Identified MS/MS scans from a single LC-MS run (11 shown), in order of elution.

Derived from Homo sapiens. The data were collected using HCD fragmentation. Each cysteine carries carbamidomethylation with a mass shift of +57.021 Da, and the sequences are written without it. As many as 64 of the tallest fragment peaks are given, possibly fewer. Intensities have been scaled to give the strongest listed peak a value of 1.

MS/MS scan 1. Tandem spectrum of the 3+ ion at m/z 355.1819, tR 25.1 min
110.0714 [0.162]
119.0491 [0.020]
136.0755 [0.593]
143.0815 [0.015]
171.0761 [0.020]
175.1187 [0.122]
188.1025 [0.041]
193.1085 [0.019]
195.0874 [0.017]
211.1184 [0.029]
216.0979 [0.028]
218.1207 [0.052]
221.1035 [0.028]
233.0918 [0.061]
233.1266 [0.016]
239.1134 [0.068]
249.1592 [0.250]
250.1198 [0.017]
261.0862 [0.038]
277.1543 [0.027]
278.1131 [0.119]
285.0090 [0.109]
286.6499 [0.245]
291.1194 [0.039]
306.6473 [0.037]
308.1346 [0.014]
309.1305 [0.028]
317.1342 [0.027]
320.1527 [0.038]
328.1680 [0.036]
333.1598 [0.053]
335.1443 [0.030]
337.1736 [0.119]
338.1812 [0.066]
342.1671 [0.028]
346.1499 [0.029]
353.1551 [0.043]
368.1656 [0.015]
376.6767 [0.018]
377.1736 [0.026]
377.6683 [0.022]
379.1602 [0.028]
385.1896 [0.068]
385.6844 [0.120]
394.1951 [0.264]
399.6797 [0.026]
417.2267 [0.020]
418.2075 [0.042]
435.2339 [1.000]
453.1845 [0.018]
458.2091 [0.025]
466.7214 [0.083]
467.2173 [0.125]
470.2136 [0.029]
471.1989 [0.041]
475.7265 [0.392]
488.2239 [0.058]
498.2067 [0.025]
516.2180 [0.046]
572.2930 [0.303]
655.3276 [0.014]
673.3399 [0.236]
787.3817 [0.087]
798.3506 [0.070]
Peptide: LYNTHPYR (almost certain, 99%)
Elemental formula: C49H70N14O13
Fragment assignments:
mz,ion
175.1187,y1
338.1812,y2
435.2339,y3
218.1207,y3 2+
572.2930,y4
286.6499,y4 2+
673.3399,y5
337.1736,y5 2+
787.3817,y6
394.1951,y6 2+
475.7265,y7 2+
277.1543,b2
417.2267,y3-H2O
418.2075,y3-NH3
655.3276,y5-H2O
328.1680,y5-H2O 2+
385.1896,y6-H2O 2+
385.6844,y6-NH3 2+
466.7214,y7-H2O 2+
467.2173,y7-NH3 2+
249.1592,a2
188.1025,NT-CO internal
211.1184,TH-CO internal
216.0979,NT internal
221.1035,TH-H2O internal
239.1134,TH internal
250.1198,YN-CO internal
278.1131,YN internal
335.1443,NTH-H2O internal
353.1551,NTH internal
379.1602,YNT internal
516.2180,YNTH internal
110.0714,imm. H
136.0755,imm. Y

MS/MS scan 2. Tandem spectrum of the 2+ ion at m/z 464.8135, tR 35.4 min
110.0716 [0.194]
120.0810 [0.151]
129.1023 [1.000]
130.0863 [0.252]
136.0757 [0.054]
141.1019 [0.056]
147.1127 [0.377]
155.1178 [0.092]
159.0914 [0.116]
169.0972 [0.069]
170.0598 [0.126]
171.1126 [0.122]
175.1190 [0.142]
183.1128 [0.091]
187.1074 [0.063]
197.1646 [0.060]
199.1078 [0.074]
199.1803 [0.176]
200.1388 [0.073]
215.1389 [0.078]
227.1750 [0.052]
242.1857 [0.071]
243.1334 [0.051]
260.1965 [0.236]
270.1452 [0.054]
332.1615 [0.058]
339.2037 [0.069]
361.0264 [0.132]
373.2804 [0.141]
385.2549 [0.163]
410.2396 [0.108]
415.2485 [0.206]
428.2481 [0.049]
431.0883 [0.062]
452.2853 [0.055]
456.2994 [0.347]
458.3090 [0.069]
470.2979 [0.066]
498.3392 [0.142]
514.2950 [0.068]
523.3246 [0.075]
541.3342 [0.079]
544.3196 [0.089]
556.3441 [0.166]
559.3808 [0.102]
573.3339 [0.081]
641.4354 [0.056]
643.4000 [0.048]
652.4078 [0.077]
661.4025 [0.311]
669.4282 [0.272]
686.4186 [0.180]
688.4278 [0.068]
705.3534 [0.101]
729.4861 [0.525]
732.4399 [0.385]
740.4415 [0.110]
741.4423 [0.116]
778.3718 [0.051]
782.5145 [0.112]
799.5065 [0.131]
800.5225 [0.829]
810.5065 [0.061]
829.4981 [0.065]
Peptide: KAGLSVLLK (almost certain, 99%)
Elemental formula: C43H81N11O11
Fragment assignments:
mz,ion
147.1127,y1
260.1965,y2
373.2804,y3
559.3808,y5
729.4861,y7
800.5225,y8
200.1388,b2
556.3441,b6
669.4282,b7
782.5145,b8
129.1023,y1-H2O
130.0863,y1-NH3
242.1857,y2-H2O
183.1128,b2-NH3
652.4078,b7-NH3
641.4354,a7
456.2994,parent-NH3 2+

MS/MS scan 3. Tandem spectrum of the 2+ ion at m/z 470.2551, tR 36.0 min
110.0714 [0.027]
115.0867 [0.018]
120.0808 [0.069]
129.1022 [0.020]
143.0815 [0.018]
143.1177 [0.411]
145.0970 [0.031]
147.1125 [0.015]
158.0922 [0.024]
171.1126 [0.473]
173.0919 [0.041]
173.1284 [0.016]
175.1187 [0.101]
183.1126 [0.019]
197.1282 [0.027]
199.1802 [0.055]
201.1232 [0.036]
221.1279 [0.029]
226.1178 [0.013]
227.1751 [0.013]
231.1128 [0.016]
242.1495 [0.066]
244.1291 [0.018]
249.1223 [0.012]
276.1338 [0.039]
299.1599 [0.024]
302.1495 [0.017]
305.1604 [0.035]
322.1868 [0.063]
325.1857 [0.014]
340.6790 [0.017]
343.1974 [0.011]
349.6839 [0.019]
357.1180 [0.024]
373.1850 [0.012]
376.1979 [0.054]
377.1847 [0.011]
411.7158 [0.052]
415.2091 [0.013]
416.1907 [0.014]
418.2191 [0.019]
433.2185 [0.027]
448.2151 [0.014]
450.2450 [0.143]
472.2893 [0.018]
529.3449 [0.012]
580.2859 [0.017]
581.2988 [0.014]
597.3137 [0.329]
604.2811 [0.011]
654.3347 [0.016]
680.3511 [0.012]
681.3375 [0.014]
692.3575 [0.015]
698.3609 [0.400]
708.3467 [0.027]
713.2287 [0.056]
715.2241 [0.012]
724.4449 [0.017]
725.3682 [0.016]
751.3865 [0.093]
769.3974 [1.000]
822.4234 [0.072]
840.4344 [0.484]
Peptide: VAATFQFR (almost certain, 99%)
Elemental formula: C44H66N12O11
Fragment assignments:
mz,ion
175.1187,y1
322.1868,y2
450.2450,y3
597.3137,y4
299.1599,y4 2+
698.3609,y5
349.6839,y5 2+
769.3974,y6
840.4344,y7
171.1126,b2
242.1495,b3
343.1974,b4
158.0922,y1-NH3
305.1604,y2-NH3
433.2185,y3-NH3
580.2859,y4-NH3
680.3511,y5-H2O
681.3375,y5-NH3
340.6790,y5-H2O 2+
751.3865,y6-H2O
376.1979,y6-H2O 2+
822.4234,y7-H2O
411.7158,y7-H2O 2+
325.1857,b4-H2O
143.1177,a2
115.0867,AA-CO internal
143.0815,AA internal
145.0970,AT-CO internal
173.0919,AT internal
221.1279,TF-CO internal
226.1178,AAT-H2O internal
231.1128,TF-H2O internal
244.1291,AAT internal
249.1223,TF internal
276.1338,FQ internal
448.2151,ATFQ internal
120.0808,imm. F

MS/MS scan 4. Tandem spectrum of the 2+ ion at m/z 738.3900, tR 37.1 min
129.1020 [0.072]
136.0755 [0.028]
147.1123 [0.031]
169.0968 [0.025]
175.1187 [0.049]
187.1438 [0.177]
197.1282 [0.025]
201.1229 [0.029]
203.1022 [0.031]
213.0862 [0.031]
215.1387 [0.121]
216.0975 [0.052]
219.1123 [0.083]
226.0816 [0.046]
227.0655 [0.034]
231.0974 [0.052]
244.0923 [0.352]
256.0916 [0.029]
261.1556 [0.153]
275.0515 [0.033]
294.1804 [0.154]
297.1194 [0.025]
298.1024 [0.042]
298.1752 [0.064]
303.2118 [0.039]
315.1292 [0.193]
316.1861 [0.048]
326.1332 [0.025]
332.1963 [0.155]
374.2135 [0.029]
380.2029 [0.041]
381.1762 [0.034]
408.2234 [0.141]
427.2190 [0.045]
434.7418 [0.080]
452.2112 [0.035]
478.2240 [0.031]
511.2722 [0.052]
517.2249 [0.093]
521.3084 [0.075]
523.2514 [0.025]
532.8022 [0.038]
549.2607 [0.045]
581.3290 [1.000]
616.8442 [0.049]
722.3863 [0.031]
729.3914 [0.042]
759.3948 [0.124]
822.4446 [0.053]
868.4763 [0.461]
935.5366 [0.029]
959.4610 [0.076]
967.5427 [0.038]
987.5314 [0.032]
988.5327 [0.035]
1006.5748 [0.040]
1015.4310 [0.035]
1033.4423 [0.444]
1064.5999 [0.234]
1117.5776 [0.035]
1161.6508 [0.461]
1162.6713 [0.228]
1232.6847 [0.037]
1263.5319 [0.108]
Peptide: NEAPPVPFLHAQR (almost certain, 99%)
Elemental formula: C67H102N20O18
Fragment assignments:
mz,ion
175.1187,y1
374.2135,y3
511.2722,y4
868.4763,y7
434.7418,y7 2+
967.5427,y8
1064.5999,y9
532.8022,y9 2+
1161.6508,y10
581.3290,y10 2+
1232.6847,y11
616.8442,y11 2+
244.0923,b2
315.1292,b3
226.0816,b2-H2O
227.0655,b2-NH3
297.1194,b3-H2O
298.1024,b3-NH3
216.0975,a2
729.3914,parent-H2O 2+
169.0968,AP internal
197.1282,PV internal
294.1804,PPV internal

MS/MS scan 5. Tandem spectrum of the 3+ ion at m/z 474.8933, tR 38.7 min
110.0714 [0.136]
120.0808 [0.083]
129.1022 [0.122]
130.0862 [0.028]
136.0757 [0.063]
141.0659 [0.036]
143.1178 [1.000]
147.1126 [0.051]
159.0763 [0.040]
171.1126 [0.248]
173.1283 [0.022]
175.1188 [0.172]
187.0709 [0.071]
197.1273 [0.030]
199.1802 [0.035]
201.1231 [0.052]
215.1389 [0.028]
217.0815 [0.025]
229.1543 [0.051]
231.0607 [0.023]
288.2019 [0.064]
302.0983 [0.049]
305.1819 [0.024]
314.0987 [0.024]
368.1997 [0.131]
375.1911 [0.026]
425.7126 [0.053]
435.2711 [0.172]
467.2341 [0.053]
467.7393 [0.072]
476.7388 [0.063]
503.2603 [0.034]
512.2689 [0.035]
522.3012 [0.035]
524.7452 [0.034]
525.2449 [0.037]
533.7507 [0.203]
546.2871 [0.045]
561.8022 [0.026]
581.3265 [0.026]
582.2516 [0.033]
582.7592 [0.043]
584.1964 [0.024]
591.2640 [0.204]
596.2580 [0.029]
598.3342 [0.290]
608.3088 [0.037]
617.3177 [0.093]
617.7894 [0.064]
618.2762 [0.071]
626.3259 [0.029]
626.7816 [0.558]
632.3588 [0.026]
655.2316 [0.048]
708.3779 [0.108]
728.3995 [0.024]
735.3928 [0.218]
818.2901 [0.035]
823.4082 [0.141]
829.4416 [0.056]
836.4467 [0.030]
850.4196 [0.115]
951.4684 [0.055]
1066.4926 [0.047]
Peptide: GLAN(deam)DTDHYFLR (almost certain, 99%)
Elemental formula: C63H91N17O21
Fragment assignments:
mz,ion
175.1188,y1
288.2019,y2
435.2711,y3
598.3342,y4
735.3928,y5
368.1997,y5 2+
850.4196,y6
425.7126,y6 2+
951.4684,y7
1066.4926,y8
533.7507,y8 2+
591.2640,y9 2+
626.7816,y10 2+
171.1126,b2
467.2341,y7-H2O 2+
524.7452,y8-H2O 2+
143.1178,a2
159.0763,AN(deam)-CO internal
187.0709,AN(deam) internal
217.0815,DT internal
231.0607,N(deam)D internal
302.0983,AN(deam)D internal
110.0714,imm. H
120.0808,imm. F
136.0757,imm. Y
525.2449,y8-H2O 2+ isotope

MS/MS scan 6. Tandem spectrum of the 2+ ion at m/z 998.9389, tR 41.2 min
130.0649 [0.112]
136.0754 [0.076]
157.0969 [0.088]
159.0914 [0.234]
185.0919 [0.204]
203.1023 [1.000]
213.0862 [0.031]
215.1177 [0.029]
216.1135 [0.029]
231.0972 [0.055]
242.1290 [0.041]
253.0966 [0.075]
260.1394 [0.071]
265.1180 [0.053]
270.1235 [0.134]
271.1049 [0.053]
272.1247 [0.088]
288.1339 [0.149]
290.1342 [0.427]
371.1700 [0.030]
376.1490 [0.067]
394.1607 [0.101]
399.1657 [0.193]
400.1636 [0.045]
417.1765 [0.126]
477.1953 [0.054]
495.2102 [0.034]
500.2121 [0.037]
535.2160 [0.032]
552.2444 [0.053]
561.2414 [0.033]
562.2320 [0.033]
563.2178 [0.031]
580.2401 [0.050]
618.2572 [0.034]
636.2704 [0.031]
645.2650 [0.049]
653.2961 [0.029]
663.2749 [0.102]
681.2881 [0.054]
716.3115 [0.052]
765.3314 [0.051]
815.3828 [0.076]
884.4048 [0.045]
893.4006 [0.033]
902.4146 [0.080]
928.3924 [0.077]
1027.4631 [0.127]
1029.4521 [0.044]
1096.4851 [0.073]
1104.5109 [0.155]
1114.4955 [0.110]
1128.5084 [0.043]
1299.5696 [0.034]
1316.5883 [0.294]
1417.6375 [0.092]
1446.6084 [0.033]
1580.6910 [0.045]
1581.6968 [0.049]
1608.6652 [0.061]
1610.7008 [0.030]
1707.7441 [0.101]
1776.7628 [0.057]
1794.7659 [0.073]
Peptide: WTEYTPDPNHGFYVSPS (almost certain, 99%)
Elemental formula: C93H121N21O29
Fragment assignments:
mz,ion
203.1023,y2
290.1342,y3
1104.5109,y10
1316.5883,y12
1417.6375,y13
1580.6910,y14
288.1339,b2
417.1765,b3
580.2401,b4
681.2881,b5
1608.6652,b13
1707.7441,b14
1794.7659,b15
185.0919,y2-H2O
272.1247,y3-H2O
1299.5696,y12-NH3
270.1235,b2-H2O
399.1657,b3-H2O
562.2320,b4-H2O
663.2749,b5-H2O
1776.7628,b15-H2O
260.1394,a2
552.2444,a4
653.2961,a5
213.0862,PD internal
231.0972,TE internal
265.1180,YT internal
376.1490,TEY-H2O internal
394.1607,TEY internal
477.1953,YTPD internal
495.2102,TEYT internal
561.2414,PDPNH internal
716.3115,PNHGFY internal
136.0754,imm. Y
159.0914,imm. W
1581.6968,y14 isotope

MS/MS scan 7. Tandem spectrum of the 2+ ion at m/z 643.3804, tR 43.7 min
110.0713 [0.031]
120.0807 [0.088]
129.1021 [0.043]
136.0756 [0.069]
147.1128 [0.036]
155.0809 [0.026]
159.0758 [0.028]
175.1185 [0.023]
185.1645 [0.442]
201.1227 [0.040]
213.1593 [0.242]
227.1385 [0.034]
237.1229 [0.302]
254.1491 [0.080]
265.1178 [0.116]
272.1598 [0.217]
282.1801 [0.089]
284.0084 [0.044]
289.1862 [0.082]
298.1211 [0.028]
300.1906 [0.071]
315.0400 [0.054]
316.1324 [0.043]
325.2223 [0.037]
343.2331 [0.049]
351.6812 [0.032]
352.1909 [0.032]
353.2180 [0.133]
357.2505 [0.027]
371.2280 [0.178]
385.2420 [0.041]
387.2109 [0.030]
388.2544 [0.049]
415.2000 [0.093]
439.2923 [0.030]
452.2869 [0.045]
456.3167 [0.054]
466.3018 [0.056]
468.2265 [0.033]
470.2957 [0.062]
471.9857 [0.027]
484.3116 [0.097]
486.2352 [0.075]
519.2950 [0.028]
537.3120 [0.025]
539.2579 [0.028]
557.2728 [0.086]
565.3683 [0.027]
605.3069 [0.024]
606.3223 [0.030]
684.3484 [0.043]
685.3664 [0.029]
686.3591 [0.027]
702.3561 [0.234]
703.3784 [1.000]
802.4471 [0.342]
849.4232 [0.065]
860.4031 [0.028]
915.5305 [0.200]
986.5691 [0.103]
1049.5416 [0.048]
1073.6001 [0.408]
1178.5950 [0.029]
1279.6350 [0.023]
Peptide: VLSALVPSMVAAK (almost certain, 99%)
Elemental formula: C58H104N14O16S
Fragment assignments:
mz,ion
147.1128,y1
289.1862,y3
388.2544,y4
519.2950,y5
606.3223,y6
703.3784,y7
352.1909,y7 2+
802.4471,y8
915.5305,y9
986.5691,y10
1073.6001,y11
213.1593,b2
300.1906,b3
371.2280,b4
484.3116,b5
129.1021,y1-H2O
201.1227,y2-NH3
272.1598,y3-NH3
685.3664,y7-H2O
686.3591,y7-NH3
282.1801,b3-H2O
353.2180,b4-H2O
466.3018,b5-H2O
565.3683,b6-H2O
185.1645,a2
343.2331,a4
456.3167,a5
159.0758,SA internal
298.1211,PSM-H2O internal
316.1324,PSM internal
385.2420,LSAL internal
415.2000,VPSM internal
486.2352,PSMVA internal
557.2728,PSMVAA internal

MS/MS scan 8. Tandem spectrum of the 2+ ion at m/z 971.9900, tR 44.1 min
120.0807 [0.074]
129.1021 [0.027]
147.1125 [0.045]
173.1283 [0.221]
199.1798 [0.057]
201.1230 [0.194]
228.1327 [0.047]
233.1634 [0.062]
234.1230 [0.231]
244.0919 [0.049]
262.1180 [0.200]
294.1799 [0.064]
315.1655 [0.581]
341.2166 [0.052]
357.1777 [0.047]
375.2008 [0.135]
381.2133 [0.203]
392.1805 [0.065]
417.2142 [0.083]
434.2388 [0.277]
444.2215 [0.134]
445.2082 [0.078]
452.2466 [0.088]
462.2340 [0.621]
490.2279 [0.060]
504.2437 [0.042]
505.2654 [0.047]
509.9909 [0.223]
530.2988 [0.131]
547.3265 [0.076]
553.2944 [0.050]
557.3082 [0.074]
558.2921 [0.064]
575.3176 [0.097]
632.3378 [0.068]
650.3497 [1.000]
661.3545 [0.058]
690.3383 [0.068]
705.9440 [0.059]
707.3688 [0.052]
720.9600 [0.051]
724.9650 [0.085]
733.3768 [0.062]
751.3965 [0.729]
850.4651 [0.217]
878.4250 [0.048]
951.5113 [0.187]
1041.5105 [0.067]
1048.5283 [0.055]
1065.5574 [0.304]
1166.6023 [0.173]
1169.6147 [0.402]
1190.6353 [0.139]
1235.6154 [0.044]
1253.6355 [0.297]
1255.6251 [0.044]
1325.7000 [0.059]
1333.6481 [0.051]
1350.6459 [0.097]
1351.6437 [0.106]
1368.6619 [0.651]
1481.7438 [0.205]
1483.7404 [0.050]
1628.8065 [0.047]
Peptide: SLNFIDSTNTVTPTASFK (almost certain, 99%)
Elemental formula: C86H135N21O30
Fragment assignments:
mz,ion
147.1125,y1
294.1799,y2
381.2133,y3
452.2466,y4
553.2944,y5
650.3497,y6
751.3965,y7
850.4651,y8
951.5113,y9
1065.5574,y10
1166.6023,y11
1253.6355,y12
1368.6619,y13
1481.7438,y14
1628.8065,y15
201.1230,b2
315.1655,b3
462.2340,b4
575.3176,b5
690.3383,b6
878.4250,b8
129.1021,y1-H2O
434.2388,y4-H2O
632.3378,y6-H2O
1048.5283,y10-NH3
1235.6154,y12-H2O
1350.6459,y13-H2O
1351.6437,y13-NH3
444.2215,b4-H2O
445.2082,b4-NH3
557.3082,b5-H2O
558.2921,b5-NH3
173.1283,a2
547.3265,a5
228.1327,LN internal
234.1230,NF-CO internal
262.1180,NF internal
357.1777,PTAS internal
375.2008,LNF internal
490.2279,NFID internal
504.2437,PTASF internal
120.0807,imm. F

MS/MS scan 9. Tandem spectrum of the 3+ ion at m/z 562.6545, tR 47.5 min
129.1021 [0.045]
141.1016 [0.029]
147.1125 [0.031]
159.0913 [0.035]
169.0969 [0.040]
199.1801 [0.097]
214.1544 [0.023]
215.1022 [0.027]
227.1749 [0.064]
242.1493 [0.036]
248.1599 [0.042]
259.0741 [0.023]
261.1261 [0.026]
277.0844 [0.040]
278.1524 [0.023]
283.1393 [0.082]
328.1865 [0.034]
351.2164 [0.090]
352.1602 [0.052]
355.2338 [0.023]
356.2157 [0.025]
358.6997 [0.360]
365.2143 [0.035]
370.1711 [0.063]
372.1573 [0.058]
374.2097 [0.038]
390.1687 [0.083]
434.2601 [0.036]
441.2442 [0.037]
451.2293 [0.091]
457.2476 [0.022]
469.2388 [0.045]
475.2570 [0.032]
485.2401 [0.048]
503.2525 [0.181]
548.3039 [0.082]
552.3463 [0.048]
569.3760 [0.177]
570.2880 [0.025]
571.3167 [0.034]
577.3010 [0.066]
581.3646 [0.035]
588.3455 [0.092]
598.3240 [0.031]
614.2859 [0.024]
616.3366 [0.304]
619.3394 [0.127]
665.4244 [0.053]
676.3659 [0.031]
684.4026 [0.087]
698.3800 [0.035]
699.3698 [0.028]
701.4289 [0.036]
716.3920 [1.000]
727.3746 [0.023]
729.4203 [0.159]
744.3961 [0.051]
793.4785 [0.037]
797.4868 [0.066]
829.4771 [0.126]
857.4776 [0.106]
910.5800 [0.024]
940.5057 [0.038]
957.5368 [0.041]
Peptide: LLEM(ox)LIQLPANSVTK (almost certain, 99%)
Elemental formula: C75H132N18O23S
Fragment assignments:
mz,ion
147.1125,y1
248.1599,y2
434.2601,y4
548.3039,y5
619.3394,y6
716.3920,y7
358.6997,y7 2+
829.4771,y8
957.5368,y9
227.1749,b2
356.2157,b3
503.2525,b4
616.3366,b5
729.4203,b6
857.4776,b7
129.1021,y1-H2O
698.3800,y7-H2O
699.3698,y7-NH3
940.5057,y9-NH3
485.2401,b4-H2O
598.3240,b5-H2O
665.4244,b6-CH4SO
793.4785,b7-CH4SO
199.1801,a2
475.2570,a4
588.3455,a5
701.4289,a6
141.1016,PA-CO internal
169.0969,PA internal
214.1544,IQ-CO internal
242.1493,IQ internal
259.0741,EM(ox)-H2O internal
261.1261,M(ox)L internal
277.0844,EM(ox) internal
283.1393,PAN internal
355.2338,LIQ internal
370.1711,PANS internal
372.1573,LEM(ox)-H2O internal
374.2097,M(ox)LI internal
390.1687,LEM(ox) internal
469.2388,PANSV internal
570.2880,PANSVT internal

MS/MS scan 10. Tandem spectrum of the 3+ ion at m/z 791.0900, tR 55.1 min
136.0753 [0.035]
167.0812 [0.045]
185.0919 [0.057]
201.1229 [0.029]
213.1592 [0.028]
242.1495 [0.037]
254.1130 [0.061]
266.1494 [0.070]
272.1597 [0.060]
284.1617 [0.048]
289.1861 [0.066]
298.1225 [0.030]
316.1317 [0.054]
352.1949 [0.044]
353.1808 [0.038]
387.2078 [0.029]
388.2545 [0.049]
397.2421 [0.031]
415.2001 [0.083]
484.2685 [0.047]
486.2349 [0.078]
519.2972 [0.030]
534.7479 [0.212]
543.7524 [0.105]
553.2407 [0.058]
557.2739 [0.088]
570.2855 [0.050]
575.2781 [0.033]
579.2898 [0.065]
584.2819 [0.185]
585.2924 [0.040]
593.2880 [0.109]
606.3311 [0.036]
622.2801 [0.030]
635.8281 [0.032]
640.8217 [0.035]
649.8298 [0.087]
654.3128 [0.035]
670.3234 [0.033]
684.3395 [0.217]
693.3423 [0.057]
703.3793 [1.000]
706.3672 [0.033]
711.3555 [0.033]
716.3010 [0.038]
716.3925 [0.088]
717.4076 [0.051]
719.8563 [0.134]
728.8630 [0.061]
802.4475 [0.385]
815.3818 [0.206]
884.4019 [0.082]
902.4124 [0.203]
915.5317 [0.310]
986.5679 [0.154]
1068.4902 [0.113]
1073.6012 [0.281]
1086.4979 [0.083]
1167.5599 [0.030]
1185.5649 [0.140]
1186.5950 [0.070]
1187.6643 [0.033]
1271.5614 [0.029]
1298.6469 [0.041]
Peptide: PNHGFYVSPSVLSALVPSMVAAK (almost certain, 99%)
Elemental formula: C109H171N27O30S
Fragment assignments:
mz,ion
289.1861,y3
388.2545,y4
519.2972,y5
606.3311,y6
703.3793,y7
352.1949,y7 2+
802.4475,y8
915.5317,y9
986.5679,y10
1073.6012,y11
815.3818,b7
902.4124,b8
1086.4979,b10
543.7524,b10 2+
1185.5649,b11
593.2880,b11 2+
1298.6469,b12
649.8298,b12 2+
693.3423,b13 2+
728.8630,b14 2+
201.1229,y2-NH3
272.1597,y3-NH3
884.4019,b8-H2O
1068.4902,b10-H2O
534.7479,b10-H2O 2+
1167.5599,b11-H2O
584.2819,b11-H2O 2+
640.8217,b12-H2O 2+
684.3395,b13-H2O 2+
719.8563,b14-H2O 2+
167.0812,SP-H2O internal
185.0919,SP internal
213.1592,VL internal
242.1495,VAA internal
266.1494,VSP-H2O internal
284.1617,VSP internal
298.1225,PSM-H2O internal
316.1317,PSM internal
397.2421,PSVL internal
415.2001,VPSM internal
486.2349,PSMVA internal
557.2739,PSMVAA internal
136.0753,imm. Y

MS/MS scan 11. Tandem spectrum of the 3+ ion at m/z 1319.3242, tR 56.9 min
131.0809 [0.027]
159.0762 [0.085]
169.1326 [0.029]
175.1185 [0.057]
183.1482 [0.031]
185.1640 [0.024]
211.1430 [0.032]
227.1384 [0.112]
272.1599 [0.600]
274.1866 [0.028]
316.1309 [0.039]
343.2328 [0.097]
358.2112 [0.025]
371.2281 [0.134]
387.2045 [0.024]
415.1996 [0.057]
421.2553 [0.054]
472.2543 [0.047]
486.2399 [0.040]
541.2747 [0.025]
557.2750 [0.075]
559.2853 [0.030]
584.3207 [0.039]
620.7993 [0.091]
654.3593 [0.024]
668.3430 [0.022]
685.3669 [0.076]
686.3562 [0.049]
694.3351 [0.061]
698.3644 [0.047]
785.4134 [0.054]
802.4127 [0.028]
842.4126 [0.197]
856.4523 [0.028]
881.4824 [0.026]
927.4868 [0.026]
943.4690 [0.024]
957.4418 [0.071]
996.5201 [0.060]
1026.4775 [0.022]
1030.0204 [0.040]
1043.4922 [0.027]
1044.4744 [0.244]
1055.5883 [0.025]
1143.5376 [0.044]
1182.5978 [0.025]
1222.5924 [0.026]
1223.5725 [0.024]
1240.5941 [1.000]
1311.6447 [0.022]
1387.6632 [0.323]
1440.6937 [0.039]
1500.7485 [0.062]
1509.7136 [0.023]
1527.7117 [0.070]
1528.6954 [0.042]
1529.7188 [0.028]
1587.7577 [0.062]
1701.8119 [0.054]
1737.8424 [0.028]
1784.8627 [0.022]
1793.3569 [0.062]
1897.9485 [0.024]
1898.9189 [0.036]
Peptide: SALVPSMVAAKPVDWEESPLFNSLFPVSDGSNYFVR (almost certain, 99%)
Elemental formula: C182H271N43O54S
Fragment assignments:
mz,ion
175.1185,y1
274.1866,y2
421.2553,y3
584.3207,y4
698.3644,y5
842.4126,y7
957.4418,y8
1044.4744,y9
1143.5376,y10
1240.5941,y11
620.7993,y11 2+
1387.6632,y12
694.3351,y12 2+
1500.7485,y13
1587.7577,y14
1701.8119,y15
1030.0204,y18 2+
1793.3569,y32 2+
159.0762,b2
272.1599,b3
371.2281,b4
686.3562,b7
785.4134,b8
856.4523,b9
927.4868,b10
1055.5883,b11
1897.9485,b18
1222.5924,y11-H2O
1223.5725,y11-NH3
1784.8627,y32-NH3 2+
668.3430,b7-H2O
131.0809,a2
343.2328,a4
183.1482,PL-CO internal
211.1430,PL internal
316.1309,WE internal
358.2112,PLF internal
415.1996,VPSM internal
472.2543,PLFN internal
486.2399,PSMVA internal
557.2750,PSMVAA internal
559.2853,PLFNS internal